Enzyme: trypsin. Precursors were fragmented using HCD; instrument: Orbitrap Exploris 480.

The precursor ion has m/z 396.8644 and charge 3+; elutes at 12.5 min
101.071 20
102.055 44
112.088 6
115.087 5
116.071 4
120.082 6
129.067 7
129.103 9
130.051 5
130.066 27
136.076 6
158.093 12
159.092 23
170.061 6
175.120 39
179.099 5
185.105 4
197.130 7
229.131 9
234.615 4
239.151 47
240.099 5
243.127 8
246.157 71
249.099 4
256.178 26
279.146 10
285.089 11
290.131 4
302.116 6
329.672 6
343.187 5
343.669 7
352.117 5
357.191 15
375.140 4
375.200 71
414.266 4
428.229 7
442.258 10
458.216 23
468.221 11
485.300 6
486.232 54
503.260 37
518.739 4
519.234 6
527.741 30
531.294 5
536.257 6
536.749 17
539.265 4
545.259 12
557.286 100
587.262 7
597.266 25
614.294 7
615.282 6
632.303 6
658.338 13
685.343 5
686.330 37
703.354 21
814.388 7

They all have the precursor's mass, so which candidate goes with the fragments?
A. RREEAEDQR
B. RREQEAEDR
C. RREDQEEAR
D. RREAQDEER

Candidate C, RREDQEEAR.

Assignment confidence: very high, 99%
Peak annotations: {"imm. Q": 101.071, "imm. E": 102.055, "imm. R-NH3": 112.088, "y1-NH3": 158.093, "y1": 175.120, "y3-H2O^2": 179.099, "y2-NH3": 229.131, "y2": 246.157, "b4^2": 279.146, "y3-H2O": 357.191, "y3": 375.200, "a3": 414.266, "b3": 442.258, "y4-H2O": 486.232, "b4-H2O": 539.265, "b4": 557.286, "y5-H2O": 614.294, "y5-NH3": 615.282, "y5": 632.303, "b5": 685.343, "b6": 814.388}